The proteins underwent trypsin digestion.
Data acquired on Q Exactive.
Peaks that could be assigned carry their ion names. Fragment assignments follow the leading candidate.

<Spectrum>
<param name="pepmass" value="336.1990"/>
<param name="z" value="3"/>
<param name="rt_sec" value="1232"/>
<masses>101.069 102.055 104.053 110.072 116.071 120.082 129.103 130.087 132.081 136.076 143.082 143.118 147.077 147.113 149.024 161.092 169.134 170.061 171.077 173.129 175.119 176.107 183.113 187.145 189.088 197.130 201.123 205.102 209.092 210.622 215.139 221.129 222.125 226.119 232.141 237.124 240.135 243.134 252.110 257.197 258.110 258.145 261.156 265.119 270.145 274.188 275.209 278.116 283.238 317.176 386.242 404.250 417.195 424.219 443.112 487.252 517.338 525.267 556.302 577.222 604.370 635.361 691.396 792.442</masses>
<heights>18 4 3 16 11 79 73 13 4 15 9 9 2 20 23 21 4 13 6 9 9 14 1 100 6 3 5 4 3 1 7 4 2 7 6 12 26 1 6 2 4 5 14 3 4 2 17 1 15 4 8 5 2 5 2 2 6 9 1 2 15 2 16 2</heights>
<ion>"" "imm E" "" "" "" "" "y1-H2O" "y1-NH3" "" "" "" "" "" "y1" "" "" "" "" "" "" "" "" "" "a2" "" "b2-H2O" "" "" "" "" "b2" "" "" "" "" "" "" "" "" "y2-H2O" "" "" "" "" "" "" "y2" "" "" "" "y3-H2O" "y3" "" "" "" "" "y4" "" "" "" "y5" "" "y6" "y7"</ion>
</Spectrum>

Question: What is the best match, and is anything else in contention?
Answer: TITSSLEKK, firm

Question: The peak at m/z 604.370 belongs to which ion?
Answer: At m/z 604.370: y5, corresponding to the last 5 residues (SLEKK), charge 1+.

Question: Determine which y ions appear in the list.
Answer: y1, y2, y3, y4, y5, y6 and y7.

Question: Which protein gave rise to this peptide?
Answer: Alcohol dehydrogenase, iron-dependent (FUT82_01120, A0A0B7GWS6, Treponema phagedenis), residues 49 to 57.

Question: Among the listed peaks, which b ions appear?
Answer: b2.